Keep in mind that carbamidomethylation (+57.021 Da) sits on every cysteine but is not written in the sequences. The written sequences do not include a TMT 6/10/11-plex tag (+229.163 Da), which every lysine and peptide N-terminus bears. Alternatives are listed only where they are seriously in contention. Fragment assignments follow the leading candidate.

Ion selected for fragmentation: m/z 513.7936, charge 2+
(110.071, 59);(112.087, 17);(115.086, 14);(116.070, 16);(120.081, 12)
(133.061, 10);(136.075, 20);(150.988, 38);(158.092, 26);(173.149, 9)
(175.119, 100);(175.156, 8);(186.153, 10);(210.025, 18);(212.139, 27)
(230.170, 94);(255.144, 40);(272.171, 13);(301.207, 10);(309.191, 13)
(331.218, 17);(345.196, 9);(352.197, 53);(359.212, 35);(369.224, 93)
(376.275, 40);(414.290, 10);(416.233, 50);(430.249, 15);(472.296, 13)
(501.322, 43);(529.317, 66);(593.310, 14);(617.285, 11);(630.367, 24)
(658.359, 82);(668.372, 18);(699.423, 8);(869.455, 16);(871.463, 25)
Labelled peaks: [(112.087, "Imm-R-17"), (158.092, "y(1)-17"), (175.119, "y(1)"), (230.170, "intact tag"), (255.144, "y(2)-17"), (272.171, "y(2)"), (331.218, "a(1)"), (352.197, "y(3)-17"), (359.212, "b(1)"), (369.224, "y(3)"), (416.233, "b(2)"), (501.322, "a(3)"), (529.317, "b(3)"), (630.367, "a(4)"), (658.359, "b(4)"), (668.372, "y(6)")]
Peptide call: EGIEPPR (confidence 99%)
Precursor error: +1.7 ppm; Bonds covered: 6 of 6; Observed mass: 1025.573 Da

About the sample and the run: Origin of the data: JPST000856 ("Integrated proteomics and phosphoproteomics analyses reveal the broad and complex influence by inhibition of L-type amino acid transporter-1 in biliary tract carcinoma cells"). Source organism: Homo sapiens. Conditions of this sample: strain: KKU-055; material: biliary tract cancer cells; extract: whole proteome. Proteins were cut into peptides with trypsin. Instrument | Q Exactive.